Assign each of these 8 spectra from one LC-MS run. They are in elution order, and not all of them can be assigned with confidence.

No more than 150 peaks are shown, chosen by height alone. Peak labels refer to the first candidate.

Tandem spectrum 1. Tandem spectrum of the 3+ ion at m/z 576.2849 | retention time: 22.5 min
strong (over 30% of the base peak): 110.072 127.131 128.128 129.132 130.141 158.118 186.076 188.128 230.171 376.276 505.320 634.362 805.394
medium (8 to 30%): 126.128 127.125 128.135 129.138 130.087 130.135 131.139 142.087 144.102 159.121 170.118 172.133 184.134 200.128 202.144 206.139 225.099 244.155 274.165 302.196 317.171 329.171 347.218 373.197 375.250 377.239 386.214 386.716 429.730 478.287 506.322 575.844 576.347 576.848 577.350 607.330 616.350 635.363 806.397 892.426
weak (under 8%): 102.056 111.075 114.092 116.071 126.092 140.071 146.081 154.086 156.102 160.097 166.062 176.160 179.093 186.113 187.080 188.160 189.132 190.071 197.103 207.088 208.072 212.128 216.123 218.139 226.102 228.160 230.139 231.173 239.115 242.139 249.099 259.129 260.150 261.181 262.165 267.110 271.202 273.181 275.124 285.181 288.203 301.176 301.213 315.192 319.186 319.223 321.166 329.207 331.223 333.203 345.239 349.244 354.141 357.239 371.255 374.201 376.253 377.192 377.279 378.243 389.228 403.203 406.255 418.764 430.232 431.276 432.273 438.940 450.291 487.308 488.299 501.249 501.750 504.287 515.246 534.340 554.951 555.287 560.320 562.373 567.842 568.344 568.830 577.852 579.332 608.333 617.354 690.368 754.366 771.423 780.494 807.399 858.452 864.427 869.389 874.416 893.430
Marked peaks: y1 +K[+229.1629] at 376.276, y2 +E at 505.320, y3 +E at 634.362, y4 +H at 771.423, y4++ at 386.214, y5 +S at 858.452, y5++ at 429.730, b1 +[+229.1629]-F at 377.239, b2 +T at 478.287, b3 +E at 607.330, b4 +M[+15.9949] at 754.366, b5 +D at 869.389, y2-H2O at 487.308, y2-H2O++ at 244.155, y3-H2O at 616.350, b4-CH4SO at 690.368, b5-CH4SO at 805.394, b6-CH4SO at 892.426, a1 at 349.244, a2 at 450.291, a3 at 579.332, precursor-CH4SO+++ at 554.951, int(SHE) at 354.141, immonium E at 102.056, immonium H at 110.072, cleaved tag at 230.171, reporter ion at 126.128, reporter ion at 127.125, reporter ion at 127.131, reporter ion at 128.128, reporter ion at 128.135, reporter ion at 129.132, reporter ion at 129.138, reporter ion at 130.135, reporter ion at 130.141, reporter ion at 131.139, immonium H M+1 at 111.075, cleaved tag M+1 at 231.173, y1 M+1 at 377.279, b1 M+1 at 378.243, y4++ M+1 at 386.716, y5++ M+1 at 430.232, y2 M+1 at 506.322, precursor-CH4SO+++ M+1 at 555.287, b3 M+1 at 608.333, y3-H2O M+1 at 617.354, y3 M+1 at 635.363, b5-CH4SO M+1 at 806.397, b5-CH4SO M+2 at 807.399, b6-CH4SO M+1 at 893.430
Candidates:
#1 [+229.1629]-FTEM[+15.9949]DSHEEK[+229.1629]	confident
PTMs: a TMT 6/10/11-plex tag on the N-terminus, oxidation on M4 and a TMT 6/10/11-plex tag on K10
Calculated monoisotopic mass: 1725.8285 Da
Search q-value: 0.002
Protein match: Coatomer subunit delta (Arcn1, Q5XJY5)

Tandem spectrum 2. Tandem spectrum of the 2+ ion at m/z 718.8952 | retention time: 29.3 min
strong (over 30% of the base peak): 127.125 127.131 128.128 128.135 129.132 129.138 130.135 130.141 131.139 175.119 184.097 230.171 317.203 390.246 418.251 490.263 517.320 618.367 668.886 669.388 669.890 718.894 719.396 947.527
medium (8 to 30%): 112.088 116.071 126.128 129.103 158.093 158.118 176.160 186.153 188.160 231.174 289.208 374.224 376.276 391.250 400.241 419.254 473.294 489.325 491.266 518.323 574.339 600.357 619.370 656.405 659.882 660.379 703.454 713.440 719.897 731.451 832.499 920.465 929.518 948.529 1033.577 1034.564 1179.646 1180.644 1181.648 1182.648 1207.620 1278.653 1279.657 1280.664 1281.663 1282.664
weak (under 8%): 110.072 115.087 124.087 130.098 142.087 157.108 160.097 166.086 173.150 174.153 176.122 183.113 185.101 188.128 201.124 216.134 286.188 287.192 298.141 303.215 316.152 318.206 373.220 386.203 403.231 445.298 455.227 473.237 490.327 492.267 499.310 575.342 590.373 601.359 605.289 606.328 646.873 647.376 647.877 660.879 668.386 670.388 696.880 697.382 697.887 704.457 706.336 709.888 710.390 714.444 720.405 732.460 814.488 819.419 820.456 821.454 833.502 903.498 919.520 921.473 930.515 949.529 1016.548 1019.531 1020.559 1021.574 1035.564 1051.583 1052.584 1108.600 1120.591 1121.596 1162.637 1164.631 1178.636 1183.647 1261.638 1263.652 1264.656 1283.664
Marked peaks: y1 +R at 175.119, y2 +K[+100.0160] at 403.231, y3 +S at 490.263, y4 +D at 605.289, y5 +T at 706.336, y6 +I at 819.419, y7 +T at 920.465, y8 +V at 1019.531, y9 +T at 1120.591, b1 +[+229.1629]-S at 317.203, b2 +T at 418.251, b3 +V at 517.320, b4 +T at 618.367, b5 +I at 731.451, b6 +T at 832.499, b7 +D at 947.527, b8 +S at 1034.564, y1-H2O at 157.108, y1-NH3 at 158.093, y2-NH3 at 386.203, y3-NH3 at 473.237, b2-H2O at 400.241, b3-H2O at 499.310, b4-H2O at 600.357, b5-H2O at 713.440, b6-H2O at 814.488, b7-H2O at 929.518, b8-H2O at 1016.548, a1 at 289.208, a3 at 489.325, a4 at 590.373, a5 at 703.454, precursor-H2O++ at 709.888, precursor++ at 718.894, int(TV-H2O) at 183.113, int(TV) at 201.124, int(SK[+100.0160]-H2O) at 298.141, int(SK[+100.0160]) at 316.152, immonium R-NH3 at 112.088, cleaved tag at 230.171, reporter ion at 126.128, reporter ion at 127.125, reporter ion at 127.131, reporter ion at 128.128, reporter ion at 128.135, reporter ion at 129.132, reporter ion at 129.138, reporter ion at 130.135, reporter ion at 130.141, reporter ion at 131.139, y1 M+1 at 176.122, cleaved tag M+1 at 231.174, b1 M+1 at 318.206, b2 M+1 at 419.254, a3 M+1 at 490.327, y3 M+1 at 491.266, y3 M+2 at 492.267, b3 M+1 at 518.323, b4-H2O M+1 at 601.359, b4 M+1 at 619.370, a5 M+1 at 704.457, precursor-H2O++ M+1 at 710.390, b5-H2O M+1 at 714.444, precursor++ M+1 at 719.396, precursor++ M+2 at 719.897, precursor++ M+3 at 720.405, b5 M+1 at 732.460, b6 M+1 at 833.502, y7 M+1 at 921.473, b7-H2O M+1 at 930.515, b7 M+1 at 948.529, b7 M+2 at 949.529, b8 M+1 at 1035.564, y9 M+1 at 1121.596
Candidates:
#1 [+229.1629]-STVTITDSK[+100.0160]R	probable
PTMs: a TMT 6/10/11-plex tag on the N-terminus and succinylation on K9
Calculated monoisotopic mass: 1435.7721 Da
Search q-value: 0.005
Protein match: Titin (Ttn, A2ASS6)

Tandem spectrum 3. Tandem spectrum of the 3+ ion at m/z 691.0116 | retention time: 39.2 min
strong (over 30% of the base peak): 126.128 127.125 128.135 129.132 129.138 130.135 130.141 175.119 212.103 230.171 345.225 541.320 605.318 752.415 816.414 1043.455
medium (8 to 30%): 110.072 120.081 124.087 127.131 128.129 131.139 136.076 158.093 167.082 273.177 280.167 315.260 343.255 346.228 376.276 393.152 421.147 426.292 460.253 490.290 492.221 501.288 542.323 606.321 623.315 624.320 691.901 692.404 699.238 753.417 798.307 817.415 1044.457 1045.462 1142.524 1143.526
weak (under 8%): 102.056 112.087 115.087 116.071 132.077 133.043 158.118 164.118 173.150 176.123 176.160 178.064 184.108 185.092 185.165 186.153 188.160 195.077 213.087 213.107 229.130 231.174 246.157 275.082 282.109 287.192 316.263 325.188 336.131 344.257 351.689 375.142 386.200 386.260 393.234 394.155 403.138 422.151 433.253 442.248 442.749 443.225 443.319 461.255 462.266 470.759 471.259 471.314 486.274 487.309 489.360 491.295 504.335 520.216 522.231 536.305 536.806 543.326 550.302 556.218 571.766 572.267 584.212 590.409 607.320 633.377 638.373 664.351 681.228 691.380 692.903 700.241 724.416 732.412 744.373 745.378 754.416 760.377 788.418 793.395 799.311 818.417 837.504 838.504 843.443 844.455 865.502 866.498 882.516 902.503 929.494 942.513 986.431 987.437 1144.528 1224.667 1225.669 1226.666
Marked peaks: y1 +R at 175.119, y2 +A at 246.157, y3 +V at 345.225, y4 +D at 460.253, y5 +Y at 623.315, y6 +H at 760.377, y8 +N[-17.0265]E at 986.431, y9 +G at 1043.455, y9++ at 522.231, y10 +V at 1142.524, y10++ at 571.766, b1 +[+229.1629]-I at 343.255, b2 +M[+15.9949] at 490.290, b3 +D at 605.318, b5 +PN at 816.414, b6 +I at 929.494, y1-NH3 at 158.093, y2-NH3 at 229.130, y4-NH3 at 443.225, b2-CH4SO at 426.292, b3-CH4SO at 541.320, b4-CH4SO at 638.373, b5-CH4SO at 752.415, b6-CH4SO at 865.502, a1 at 315.260, a5 at 788.418, int(PNI) at 325.188, int(GN[-17.0265]EH) at 421.147, immonium E at 102.056, immonium H at 110.072, immonium R-NH3 at 112.087, immonium Y at 136.076, cleaved tag at 230.171, reporter ion at 126.128, reporter ion at 127.125, reporter ion at 127.131, reporter ion at 128.129, reporter ion at 128.135, reporter ion at 129.132, reporter ion at 129.138, reporter ion at 130.135, reporter ion at 130.141, reporter ion at 131.139, y1 M+1 at 176.123, cleaved tag M+1 at 231.174, a1 M+1 at 316.263, b1 M+1 at 344.257, y3 M+1 at 346.228, int(GN[-17.0265]EH) M+1 at 422.151, y4 M+1 at 461.255, b2 M+1 at 491.295, b3-CH4SO M+1 at 542.323, b3-CH4SO M+2 at 543.326, y10++ M+1 at 572.267, b3 M+1 at 606.321, b3 M+2 at 607.320, y5 M+1 at 624.320, b5-CH4SO M+1 at 753.417, b5-CH4SO M+2 at 754.416, b5 M+1 at 817.415, b5 M+2 at 818.417, b6-CH4SO M+1 at 866.498, y8 M+1 at 987.437, y9 M+1 at 1044.457, y9 M+2 at 1045.462, y10 M+1 at 1143.526, y10 M+2 at 1144.528
Candidates:
#1 [+229.1629]-IM[+15.9949]DPNIVGN[-17.0265]EHYDVAR	likely

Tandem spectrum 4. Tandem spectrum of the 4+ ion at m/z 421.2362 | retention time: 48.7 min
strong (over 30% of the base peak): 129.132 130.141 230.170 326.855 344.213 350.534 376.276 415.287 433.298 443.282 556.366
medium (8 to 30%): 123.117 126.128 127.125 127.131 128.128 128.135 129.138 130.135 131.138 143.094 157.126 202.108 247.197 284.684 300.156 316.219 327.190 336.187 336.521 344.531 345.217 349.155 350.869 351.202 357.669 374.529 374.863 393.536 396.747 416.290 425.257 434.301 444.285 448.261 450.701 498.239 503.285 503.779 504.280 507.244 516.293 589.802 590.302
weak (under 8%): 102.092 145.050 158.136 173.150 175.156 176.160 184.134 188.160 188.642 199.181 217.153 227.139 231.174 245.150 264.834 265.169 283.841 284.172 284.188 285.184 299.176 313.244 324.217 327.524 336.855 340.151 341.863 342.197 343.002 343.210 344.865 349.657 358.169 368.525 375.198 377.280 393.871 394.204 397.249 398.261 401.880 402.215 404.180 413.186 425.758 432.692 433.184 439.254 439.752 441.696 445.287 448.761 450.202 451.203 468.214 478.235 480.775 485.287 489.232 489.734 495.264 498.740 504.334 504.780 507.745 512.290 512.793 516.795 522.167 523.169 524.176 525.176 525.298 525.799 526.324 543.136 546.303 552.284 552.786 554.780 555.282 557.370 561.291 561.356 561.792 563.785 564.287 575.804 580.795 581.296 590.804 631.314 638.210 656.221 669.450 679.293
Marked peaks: y1 +K[+229.1629] at 376.276, y1++ at 188.642, y2 +G at 433.298, y2++ at 217.153, y3 +A at 504.334, y4 +G at 561.356, y5++ +D[+37.9469] at 357.669, y7++ +GE at 450.701, y8++ +L at 507.244, y9++ +L at 563.785, b1 +[+229.1629]-N at 344.213, b2 +V at 443.282, b3 +L at 556.366, b4 +L at 669.450, y5-NH3++ at 349.155, y6-H2O++ at 413.186, y7-H2O++ at 441.696, y8-H2O++ at 498.239, y9-H2O++ at 554.780, a1 at 316.219, a2 at 415.287, int(LGE) at 300.156, cleaved tag at 230.170, reporter ion at 126.128, reporter ion at 127.125, reporter ion at 127.131, reporter ion at 128.128, reporter ion at 128.135, reporter ion at 129.132, reporter ion at 129.138, reporter ion at 130.135, reporter ion at 130.141, reporter ion at 131.138, cleaved tag M+1 at 231.174, b1 M+1 at 345.217, y5-NH3++ M+1 at 349.657, y5++ M+1 at 358.169, y1 M+1 at 377.280, a2 M+1 at 416.290, y2 M+1 at 434.301, b2 M+1 at 444.285, b2 M+2 at 445.287, y7++ M+1 at 451.203, y8-H2O++ M+1 at 498.740, y8++ M+1 at 507.745, y9-H2O++ M+1 at 555.282, b3 M+1 at 557.370, y9++ M+1 at 564.287
Candidates:
#1 [+229.1629]-NVLLLGEDGAGK[+229.1629] and a calcium ion in place of two protons (+37.947 Da), position not fixed by the fragments	probable
Protein match: Cytoplasmic dynein 1 light intermediate chain 1 (Dync1li1, Q8R1Q8)

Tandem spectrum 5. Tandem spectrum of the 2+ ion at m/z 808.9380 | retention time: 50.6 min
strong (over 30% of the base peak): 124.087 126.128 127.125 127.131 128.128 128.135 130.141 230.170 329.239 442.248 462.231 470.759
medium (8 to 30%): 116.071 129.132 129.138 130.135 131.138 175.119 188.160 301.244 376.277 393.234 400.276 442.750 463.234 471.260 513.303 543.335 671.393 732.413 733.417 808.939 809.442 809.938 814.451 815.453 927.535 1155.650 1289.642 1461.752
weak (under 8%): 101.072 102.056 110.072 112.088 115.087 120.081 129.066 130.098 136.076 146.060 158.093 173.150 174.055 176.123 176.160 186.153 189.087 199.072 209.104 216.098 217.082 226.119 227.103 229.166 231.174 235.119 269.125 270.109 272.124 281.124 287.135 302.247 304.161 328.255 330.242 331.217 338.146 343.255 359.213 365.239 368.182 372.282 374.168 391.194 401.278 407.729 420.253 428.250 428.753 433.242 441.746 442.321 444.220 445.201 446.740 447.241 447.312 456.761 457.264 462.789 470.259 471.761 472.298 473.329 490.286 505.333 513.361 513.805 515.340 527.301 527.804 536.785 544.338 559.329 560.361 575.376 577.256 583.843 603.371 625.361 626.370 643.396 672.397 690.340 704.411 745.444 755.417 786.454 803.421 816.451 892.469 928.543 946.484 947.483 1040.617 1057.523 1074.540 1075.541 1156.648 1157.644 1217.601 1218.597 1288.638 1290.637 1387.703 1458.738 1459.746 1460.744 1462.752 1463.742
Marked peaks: y1 +R at 175.119, y2 +E at 304.161, y3 +S at 391.194, y4 +A at 462.231, y5 +D at 577.256, y6 +L at 690.340, y7 +L at 803.421, y8 +E[+14.0157] at 946.484, y9 +Q at 1074.540, y10 +E[+14.0157] at 1217.601, y11 +A at 1288.638, b1 +[+229.1629]-V at 329.239, b2 +A at 400.276, b3 +E[+14.0157] at 543.335, b4 +Q at 671.393, b5 +E[+14.0157] at 814.451, b6 +L at 927.535, b7 +L at 1040.617, b8 +D at 1155.650, y1-NH3 at 158.093, y2-NH3 at 287.135, y3-NH3 at 374.168, y4-H2O at 444.220, y4-NH3 at 445.201, y9-NH3 at 1057.523, a1 at 301.244, a2 at 372.282, a3 at 515.340, a4 at 643.396, a5 at 786.454, precursor++ at 808.939, immonium Q at 101.072, immonium E at 102.056, immonium R-NH3 at 112.088, cleaved tag at 230.170, reporter ion at 126.128, reporter ion at 127.125, reporter ion at 127.131, reporter ion at 128.128, reporter ion at 128.135, reporter ion at 129.132, reporter ion at 129.138, reporter ion at 130.135, reporter ion at 130.141, reporter ion at 131.138, y1 M+1 at 176.123, cleaved tag M+1 at 231.174, a1 M+1 at 302.247, b1 M+1 at 330.242, b2 M+1 at 401.278, y4 M+1 at 463.234, b3 M+1 at 544.338, b4 M+1 at 672.397, precursor++ M+1 at 809.442, precursor++ M+2 at 809.938, b5 M+1 at 815.453, b5 M+2 at 816.451, b6 M+1 at 928.543, y8 M+1 at 947.483, y9 M+1 at 1075.541, b8 M+1 at 1156.648, b8 M+2 at 1157.644, y10 M+1 at 1218.597, y11 M+1 at 1289.642, y11 M+2 at 1290.637
Candidates:
#1 [+229.1629]-VAE[+14.0157]QE[+14.0157]LLDASER	probable
PTMs: a TMT 6/10/11-plex tag on the N-terminus, methylation on E3 and methylation on E5
Calculated monoisotopic mass: 1615.8620 Da
Protein match: Myosin-4 (Myh4, Q5SX39)

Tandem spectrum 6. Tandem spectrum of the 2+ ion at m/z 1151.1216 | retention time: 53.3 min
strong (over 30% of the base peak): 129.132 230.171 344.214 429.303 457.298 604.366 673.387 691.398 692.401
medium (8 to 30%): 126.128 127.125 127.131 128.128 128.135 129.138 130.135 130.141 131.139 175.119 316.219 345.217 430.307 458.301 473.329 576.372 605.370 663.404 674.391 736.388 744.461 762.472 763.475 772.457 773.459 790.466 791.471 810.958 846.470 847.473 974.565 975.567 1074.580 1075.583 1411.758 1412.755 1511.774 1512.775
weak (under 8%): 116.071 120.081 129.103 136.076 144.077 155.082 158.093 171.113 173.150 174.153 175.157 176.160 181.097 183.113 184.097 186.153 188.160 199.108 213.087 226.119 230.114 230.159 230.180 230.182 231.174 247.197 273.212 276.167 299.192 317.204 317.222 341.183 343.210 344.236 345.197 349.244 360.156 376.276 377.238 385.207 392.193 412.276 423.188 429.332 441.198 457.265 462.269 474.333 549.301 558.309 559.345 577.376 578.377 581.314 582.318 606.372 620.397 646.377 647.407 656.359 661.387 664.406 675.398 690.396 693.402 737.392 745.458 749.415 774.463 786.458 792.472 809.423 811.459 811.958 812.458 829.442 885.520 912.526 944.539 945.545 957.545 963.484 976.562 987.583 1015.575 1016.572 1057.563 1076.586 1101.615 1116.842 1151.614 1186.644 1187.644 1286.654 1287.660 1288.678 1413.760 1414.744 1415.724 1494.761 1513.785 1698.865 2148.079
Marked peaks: y1 +R at 175.119, y2 +T at 276.167, y4 +SV at 462.269, y5 +S at 549.301, y7 +TV at 749.415, y8 +P at 846.470, y9 +K[+100.0160] at 1074.580, y11 +PD at 1286.654, y14 +PGA at 1511.774, b1 +[+229.1629]-N at 344.214, b2 +L at 457.298, b3 +F at 604.366, b4 +S at 691.398, b5 +V at 790.466, b7 +PG at 944.539, b8 +A at 1015.575, y1-NH3 at 158.093, y8-NH3 at 829.442, y9-NH3 at 1057.563, b4-H2O at 673.387, b5-H2O at 772.457, a1 at 316.219, a2 at 429.303, a3 at 576.372, a4 at 663.404, a5 at 762.472, a8 at 987.583, int(PG) at 155.082, int(PT-CO) at 171.113, int(PT-H2O) at 181.097, int(PT) at 199.108, int(PD) at 213.087, int(PGA) at 226.119, int(SVPG) at 341.183, int(PTVS) at 385.207, int(PDK[+100.0160]) at 441.198, immonium F at 120.081, cleaved tag at 230.171, reporter ion at 126.128, reporter ion at 127.125, reporter ion at 127.131, reporter ion at 128.128, reporter ion at 128.135, reporter ion at 129.132, reporter ion at 129.138, reporter ion at 130.135, reporter ion at 130.141, reporter ion at 131.139, cleaved tag M+1 at 231.174, a1 M+1 at 317.222, b1 M+1 at 345.217, a2 M+1 at 430.307, b2 M+1 at 458.301, a3 M+1 at 577.376, a3 M+2 at 578.377, b3 M+1 at 605.370, b3 M+2 at 606.372, a4 M+1 at 664.406, b4-H2O M+1 at 674.391, b4-H2O M+2 at 675.398, b4 M+1 at 692.401, b4 M+2 at 693.402, a5 M+1 at 763.475, b5-H2O M+1 at 773.459, b5-H2O M+2 at 774.463, b5 M+1 at 791.471, b5 M+2 at 792.472, y8 M+1 at 847.473, b7 M+1 at 945.545, b8 M+1 at 1016.572, y9 M+1 at 1075.583, y9 M+2 at 1076.586, y11 M+1 at 1287.660, y14 M+1 at 1512.775, y14 M+2 at 1513.785
Candidates:
#1 [+229.1629]-NLFSVPGAPDK[+100.0160]PTVSSVTR	probable
PTMs: a TMT 6/10/11-plex tag on the N-terminus and succinylation on K11
Calculated monoisotopic mass: 2300.2215 Da
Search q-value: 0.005
Protein match: Titin (Ttn, A2ASS6)

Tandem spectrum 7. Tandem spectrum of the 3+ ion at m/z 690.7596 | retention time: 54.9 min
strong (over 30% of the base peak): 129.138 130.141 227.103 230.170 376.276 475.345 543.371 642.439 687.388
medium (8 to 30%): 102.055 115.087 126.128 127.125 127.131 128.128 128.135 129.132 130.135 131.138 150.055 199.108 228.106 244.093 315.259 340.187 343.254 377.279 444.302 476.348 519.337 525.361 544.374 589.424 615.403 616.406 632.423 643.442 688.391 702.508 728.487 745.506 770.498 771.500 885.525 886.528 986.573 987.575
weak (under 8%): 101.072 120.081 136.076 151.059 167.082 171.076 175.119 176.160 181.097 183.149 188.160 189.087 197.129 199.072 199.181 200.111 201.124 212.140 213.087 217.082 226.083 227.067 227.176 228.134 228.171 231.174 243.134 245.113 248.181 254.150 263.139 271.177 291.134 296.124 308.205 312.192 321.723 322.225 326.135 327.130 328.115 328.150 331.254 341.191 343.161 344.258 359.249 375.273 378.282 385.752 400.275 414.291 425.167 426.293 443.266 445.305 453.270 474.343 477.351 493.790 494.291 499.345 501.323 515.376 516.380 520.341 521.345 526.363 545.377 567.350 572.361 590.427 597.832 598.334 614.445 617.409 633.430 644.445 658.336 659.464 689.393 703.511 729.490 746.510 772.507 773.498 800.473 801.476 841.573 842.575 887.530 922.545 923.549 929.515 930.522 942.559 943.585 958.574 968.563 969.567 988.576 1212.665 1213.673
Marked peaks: y1 +K[+229.1629] at 376.276, y2 +V at 475.345, b1 +[+229.1629]-I at 343.254, b2 +T at 444.302, b3 +V at 543.371, b4 +V at 642.439, b5 +Q at 770.498, b6 +D at 885.525, b7 +T at 986.573, b9 +PE at 1212.665, y1-NH3 at 359.249, b2-H2O at 426.293, b3-H2O at 525.361, b7-H2O at 968.563, a1 at 315.259, a3 at 515.376, a4 at 614.445, a7 at 958.574, int(TP-H2O) at 181.097, int(DT-CO) at 189.087, int(DT-H2O) at 199.072, int(TP) at 199.108, int(IL-CO) at 199.181, int(TV) at 201.124, int(DT) at 217.082, int(PE) at 227.103, int(IL) at 227.176, int(VQ) at 228.134, int(EI) at 243.134, int(QD) at 244.093, int(TPE) at 328.150, int(PEI) at 340.187, int(VQD) at 343.161, int(PEIL) at 453.270, immonium Q at 101.072, immonium E at 102.055, cleaved tag at 230.170, reporter ion at 126.128, reporter ion at 127.125, reporter ion at 127.131, reporter ion at 128.128, reporter ion at 128.135, reporter ion at 129.132, reporter ion at 129.138, reporter ion at 130.135, reporter ion at 130.141, reporter ion at 131.138, int(TP) M+1 at 200.111, int(PE) M+1 at 228.106, cleaved tag M+1 at 231.174, int(PEI) M+1 at 341.191, b1 M+1 at 344.258, y1 M+1 at 377.279, y1 M+2 at 378.282, b2 M+1 at 445.305, y2 M+1 at 476.348, y2 M+2 at 477.351, a3 M+1 at 516.380, b3-H2O M+1 at 526.363, b3 M+1 at 544.374, b3 M+2 at 545.377, b4 M+1 at 643.442, b4 M+2 at 644.445, b5 M+1 at 771.500, b5 M+2 at 772.507, b6 M+1 at 886.528, b6 M+2 at 887.530, b7-H2O M+1 at 969.567, b7 M+1 at 987.575, b7 M+2 at 988.576, b9 M+1 at 1213.673
Candidates:
#1 [+229.1629]-ITVVQDTPEILRVK[+229.1629] picked at isotope +1	probable
PTMs: a TMT 6/10/11-plex tag on the N-terminus and a TMT 6/10/11-plex tag on K14
Calculated monoisotopic mass: 2068.2662 Da
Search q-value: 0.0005
Protein match: Nebulin (Neb, A0A571BF58)

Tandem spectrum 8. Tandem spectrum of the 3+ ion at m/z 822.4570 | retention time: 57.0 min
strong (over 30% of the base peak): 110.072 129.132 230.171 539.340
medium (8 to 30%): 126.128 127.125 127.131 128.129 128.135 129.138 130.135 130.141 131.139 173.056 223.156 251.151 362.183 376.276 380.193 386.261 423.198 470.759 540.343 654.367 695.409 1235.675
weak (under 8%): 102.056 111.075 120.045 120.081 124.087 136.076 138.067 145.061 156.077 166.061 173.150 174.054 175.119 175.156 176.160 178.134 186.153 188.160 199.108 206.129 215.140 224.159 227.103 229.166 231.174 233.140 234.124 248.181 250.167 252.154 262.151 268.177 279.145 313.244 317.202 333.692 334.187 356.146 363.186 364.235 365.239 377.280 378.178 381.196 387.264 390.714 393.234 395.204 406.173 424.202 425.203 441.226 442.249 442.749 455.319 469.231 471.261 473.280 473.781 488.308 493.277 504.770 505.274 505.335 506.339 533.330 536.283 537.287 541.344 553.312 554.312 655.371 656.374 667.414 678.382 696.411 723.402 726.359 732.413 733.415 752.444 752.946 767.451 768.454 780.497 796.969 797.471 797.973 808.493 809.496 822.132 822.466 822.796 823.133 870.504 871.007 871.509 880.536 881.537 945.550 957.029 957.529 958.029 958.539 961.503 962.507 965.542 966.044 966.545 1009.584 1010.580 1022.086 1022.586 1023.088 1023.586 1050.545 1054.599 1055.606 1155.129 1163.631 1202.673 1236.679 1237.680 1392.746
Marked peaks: y1 +K[+229.1629] at 376.276, b4-H2O at 654.367, immonium E at 102.056, immonium F at 120.081, cleaved tag at 230.171, reporter ion at 126.128, reporter ion at 127.125, reporter ion at 127.131, reporter ion at 128.129, reporter ion at 128.135, reporter ion at 129.132, reporter ion at 129.138, reporter ion at 130.135, reporter ion at 130.141, reporter ion at 131.139, cleaved tag M+1 at 231.174, y1 M+1 at 377.280, b4-H2O M+1 at 655.371, b4-H2O M+2 at 656.374
Candidates:
#1 [+229.1629]-LEEAQRSLNDFTTQRAK[+229.1629]	unlikely
#2 [+229.1629]-SLSTVEDLK[+229.1629]AEIVAASESR picked at isotope +2	unlikely

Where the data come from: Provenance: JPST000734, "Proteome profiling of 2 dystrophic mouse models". The sample was prepared from Mus musculus. Sample details: strain: C57BL/6 background; material: tibialis anterior muscle; health: mixed: healthy and Duchenne muscular dystrophy models; multiplexed genotypes: wild type, mdx, mdx52 (3 mice each); fraction: IEF fraction 42. The enzyme used for digestion was trypsin. For these measurements the instrument was Q Exactive and fragmentation was done by HCD.